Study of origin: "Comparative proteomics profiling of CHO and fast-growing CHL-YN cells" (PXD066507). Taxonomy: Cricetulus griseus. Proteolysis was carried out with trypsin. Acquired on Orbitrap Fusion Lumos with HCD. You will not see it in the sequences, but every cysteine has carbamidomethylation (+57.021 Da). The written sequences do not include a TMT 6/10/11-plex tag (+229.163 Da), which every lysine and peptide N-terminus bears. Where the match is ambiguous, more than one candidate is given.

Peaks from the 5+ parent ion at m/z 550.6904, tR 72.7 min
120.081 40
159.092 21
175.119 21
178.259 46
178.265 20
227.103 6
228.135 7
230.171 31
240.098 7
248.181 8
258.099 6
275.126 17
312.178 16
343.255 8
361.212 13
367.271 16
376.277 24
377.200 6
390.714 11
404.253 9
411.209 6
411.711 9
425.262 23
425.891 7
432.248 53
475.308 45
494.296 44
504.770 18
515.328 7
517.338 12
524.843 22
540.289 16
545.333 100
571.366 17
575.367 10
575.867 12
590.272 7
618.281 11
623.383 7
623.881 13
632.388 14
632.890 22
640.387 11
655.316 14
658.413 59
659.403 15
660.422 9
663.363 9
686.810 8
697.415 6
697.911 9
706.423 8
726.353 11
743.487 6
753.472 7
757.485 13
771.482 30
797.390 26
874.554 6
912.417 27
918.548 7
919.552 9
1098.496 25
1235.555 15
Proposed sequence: MALLVQELLHHHWDAADDIHR, probability 0.99
PTMs: only the fixed ones | Molecular formula: C120[13C]4H190N35[15N]O33S | Protein: Steroid receptor RNA activator 1 (Sra1, G3I585) | Location: 161-181 | Organism: Cricetulus griseus | Observed mass: 2748.416 Da
Fragment assignments:
175.119	y1
312.178	y2
425.262	y3
540.289	y4
655.316	y5
726.353	y6
797.390	y7
912.417	y8
1098.496	y9
1235.555	y10
618.281	y10^2+
686.810	y11^2+
361.212	b1
432.248	b2
545.333	b3
658.413	b4
757.485	b5
404.253	a2
517.338	a3
228.135	int(VQ)
275.126	int(HH)
159.092	imm. W
230.171	whole tag